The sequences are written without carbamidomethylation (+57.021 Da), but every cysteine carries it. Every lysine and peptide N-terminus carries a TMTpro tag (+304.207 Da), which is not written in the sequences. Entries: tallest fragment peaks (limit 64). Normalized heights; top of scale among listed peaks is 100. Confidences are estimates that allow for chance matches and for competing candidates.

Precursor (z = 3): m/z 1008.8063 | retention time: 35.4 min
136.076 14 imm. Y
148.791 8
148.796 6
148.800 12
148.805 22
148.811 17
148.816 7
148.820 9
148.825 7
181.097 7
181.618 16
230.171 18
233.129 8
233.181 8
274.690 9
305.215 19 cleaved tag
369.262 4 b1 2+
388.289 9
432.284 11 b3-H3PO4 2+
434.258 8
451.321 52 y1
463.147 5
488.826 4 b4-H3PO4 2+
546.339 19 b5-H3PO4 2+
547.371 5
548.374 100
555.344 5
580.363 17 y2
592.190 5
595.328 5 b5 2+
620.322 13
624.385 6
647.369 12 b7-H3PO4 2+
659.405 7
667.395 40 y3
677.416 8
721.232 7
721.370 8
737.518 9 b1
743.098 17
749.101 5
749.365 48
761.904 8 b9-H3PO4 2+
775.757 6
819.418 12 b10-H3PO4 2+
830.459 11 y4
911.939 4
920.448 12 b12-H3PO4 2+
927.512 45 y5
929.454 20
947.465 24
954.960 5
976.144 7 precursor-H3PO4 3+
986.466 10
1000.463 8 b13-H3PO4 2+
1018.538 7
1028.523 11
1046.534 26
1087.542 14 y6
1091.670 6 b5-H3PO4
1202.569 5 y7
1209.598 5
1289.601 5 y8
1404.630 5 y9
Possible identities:
* KGS[Phospho]LDSDNDDSDCPYSEK: 99%
Modifications: phosphorylation on S3
Precursor mass error: +2.7 ppm
Protein: Electrogenic sodium bicarbonate cotransporter 1 (Slc4a4, O88343)
Location: 1024-1041
Species: Mus musculus
Neutral mass: 3023.397 Da

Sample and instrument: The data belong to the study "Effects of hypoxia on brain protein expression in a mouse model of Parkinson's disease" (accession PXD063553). Sample source (organism): Mus musculus. Sample conditions: strain: C57BL/6J; material: substantia nigra; extract: phosphopeptide enrichment (Fe-NTA); method: TMTpro multiplex, Orbitrap LC-MS/MS; mixed conditions: alpha-synuclein monomer or preformed fibril injection, normoxia (21% oxygen) or hypoxia (11% oxygen). The proteins were cleaved with trypsin. Method used for fragmentation: HCD.